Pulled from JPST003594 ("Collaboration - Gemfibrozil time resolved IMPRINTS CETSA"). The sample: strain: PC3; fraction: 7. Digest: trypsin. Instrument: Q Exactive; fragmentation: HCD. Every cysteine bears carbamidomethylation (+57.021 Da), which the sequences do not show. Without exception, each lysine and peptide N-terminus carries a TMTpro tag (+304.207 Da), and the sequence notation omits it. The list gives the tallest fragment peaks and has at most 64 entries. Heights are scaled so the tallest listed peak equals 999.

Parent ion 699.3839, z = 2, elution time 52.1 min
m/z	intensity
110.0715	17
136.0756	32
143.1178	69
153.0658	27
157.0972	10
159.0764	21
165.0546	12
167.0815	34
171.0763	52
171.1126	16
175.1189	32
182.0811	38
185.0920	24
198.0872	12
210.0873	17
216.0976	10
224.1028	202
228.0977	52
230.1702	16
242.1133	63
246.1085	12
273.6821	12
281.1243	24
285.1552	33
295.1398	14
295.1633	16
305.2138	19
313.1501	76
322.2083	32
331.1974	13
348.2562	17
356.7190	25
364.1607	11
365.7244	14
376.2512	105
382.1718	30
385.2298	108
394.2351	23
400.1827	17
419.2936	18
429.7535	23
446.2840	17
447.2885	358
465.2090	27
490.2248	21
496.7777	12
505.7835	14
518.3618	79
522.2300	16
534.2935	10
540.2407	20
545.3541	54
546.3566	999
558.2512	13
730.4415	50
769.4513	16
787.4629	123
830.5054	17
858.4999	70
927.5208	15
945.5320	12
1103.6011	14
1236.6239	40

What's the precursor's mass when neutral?
(m/z − 1.00728) × 2 = 1396.753 Da.

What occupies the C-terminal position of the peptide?
Tyrosine (Y)

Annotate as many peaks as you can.
182.0811,y1
295.1633,y2
376.2512,b1
447.2885,b2
546.3566,b3
730.4415,b5
787.4629,b6
858.4999,b7
945.5320,b8
1103.6011,b10
769.4513,b6-H2O
927.5208,b8-H2O
348.2562,a1
419.2936,a2
518.3618,a3
830.5054,a7
143.1178,internal AV-CO
157.0972,internal PS-CO
159.0764,internal AS
167.0815,internal PS-H2O
171.1126,internal AV
185.0920,internal PS
198.0872,internal SGA-H2O
216.0976,internal SGA
224.1028,internal PSG-H2O
228.0977,internal STG-H2O
242.1133,internal PSG
246.1085,internal STG
313.1501,internal PSGA
400.1827,internal PSGAS
136.0756,immonium Y
305.2138,intact tag

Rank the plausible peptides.
AAVPSGASTGIY, 99%

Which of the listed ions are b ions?
b1, b2, b3, b5, b6, b7, b8 and b10.

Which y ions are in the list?
y1 and y2.

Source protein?
Gamma-enolase (ENO2, P09104), residues 33 to 44 (other genes whose proteins hold it: 2).